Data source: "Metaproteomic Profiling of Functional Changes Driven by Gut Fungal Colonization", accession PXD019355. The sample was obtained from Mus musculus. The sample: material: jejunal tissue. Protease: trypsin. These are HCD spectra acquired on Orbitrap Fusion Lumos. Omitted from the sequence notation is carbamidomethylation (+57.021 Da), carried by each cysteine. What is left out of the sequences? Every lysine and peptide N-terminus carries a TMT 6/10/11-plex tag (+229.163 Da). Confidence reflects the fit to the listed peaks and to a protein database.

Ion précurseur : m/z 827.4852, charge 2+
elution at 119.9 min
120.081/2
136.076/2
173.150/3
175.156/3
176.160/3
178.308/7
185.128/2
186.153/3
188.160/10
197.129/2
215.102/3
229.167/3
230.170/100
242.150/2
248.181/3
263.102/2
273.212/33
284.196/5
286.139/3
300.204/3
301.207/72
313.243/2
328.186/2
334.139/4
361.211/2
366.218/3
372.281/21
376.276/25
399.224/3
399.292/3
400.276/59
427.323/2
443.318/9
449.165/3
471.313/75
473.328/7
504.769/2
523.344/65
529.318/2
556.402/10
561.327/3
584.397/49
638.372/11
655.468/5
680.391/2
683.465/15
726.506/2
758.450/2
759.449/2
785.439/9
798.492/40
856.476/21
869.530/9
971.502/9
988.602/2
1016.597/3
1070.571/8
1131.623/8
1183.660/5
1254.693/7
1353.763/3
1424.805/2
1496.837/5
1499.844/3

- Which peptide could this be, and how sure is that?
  {"AVALVDAFDFK": 0.99}

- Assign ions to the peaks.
  120.081 = immonium F, 185.128 = internal AL, 215.102 = internal VD, 230.170 = whole tag, 263.102 = internal FD, 273.212 = a1, 284.196 = internal VAL, 286.139 = internal VDA, 301.207 = b1, 328.186 = internal LVD, 334.139 = internal DAF, 372.281 = a2, 376.276 = y1, 399.224 = internal ALVD, 400.276 = b2, 443.318 = a3, 449.165 = internal DAFD, 471.313 = b3, 523.344 = y2, 556.402 = a4, 584.397 = b4, 638.372 = y3, 655.468 = a5, 683.465 = b5, 785.439 = y4, 798.492 = b6, 856.476 = y5, 869.530 = b7, 971.502 = y6, 988.602 = a8, 1016.597 = b8, 1070.571 = y7, 1131.623 = b9, 1183.660 = y8, 1254.693 = y9, 1353.763 = y10

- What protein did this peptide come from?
  Peroxisomal acyl-coenzyme A oxidase 1 (Acox1, Q9R0H0), residues 603 to 613 (other genes whose proteins hold it: 1).